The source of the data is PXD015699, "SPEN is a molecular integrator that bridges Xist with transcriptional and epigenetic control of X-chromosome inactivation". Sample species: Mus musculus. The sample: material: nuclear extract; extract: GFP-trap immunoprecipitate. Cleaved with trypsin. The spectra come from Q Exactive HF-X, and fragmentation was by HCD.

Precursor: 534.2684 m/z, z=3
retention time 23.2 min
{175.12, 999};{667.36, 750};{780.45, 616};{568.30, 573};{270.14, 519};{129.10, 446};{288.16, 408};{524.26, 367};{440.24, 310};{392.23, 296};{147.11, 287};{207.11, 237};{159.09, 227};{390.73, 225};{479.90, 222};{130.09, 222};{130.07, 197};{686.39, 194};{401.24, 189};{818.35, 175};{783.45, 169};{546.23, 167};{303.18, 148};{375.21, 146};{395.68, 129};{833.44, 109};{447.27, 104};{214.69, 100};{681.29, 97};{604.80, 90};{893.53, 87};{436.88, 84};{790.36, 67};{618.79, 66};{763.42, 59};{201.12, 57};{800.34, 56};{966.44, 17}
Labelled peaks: 129.10 (y1-H2O) | 130.09 (y1-NH3) | 147.11 (y1) | 375.21 (y3) | 392.23 (y7 2+) | 604.80 (b12-H2O 2+) | 681.29 (b7) | 686.39 (y6) | 783.45 (y7) | 790.36 (a8) | 800.34 (b8-H2O) | 818.35 (b8)
Top candidate: KGHDAGDHPPITPMK
Probability: 90%
Chemical formula: C69H109N21O21S | Monoisotopic mass: 1599.7828 Da | Protein match: DNA topoisomerase 3-beta-1 (Top3b, Q9Z321) | Position in protein: 380-394 | Taxon: Mus musculus | Neutral mass: 1599.783 Da | Order not shown by the fragments: K1-D7, P10-T12, P13-M14
Likely co-fragmented peptide: SSILVQHQR/2 at m/z 534.30, with 175.12 (y1) | 288.16 (b3) | 303.18 (y2) | 401.24 (b4) | 440.24 (y3) | 568.30 (y4) | 667.36 (y5) | 780.45 (y6) | 893.53 (y7)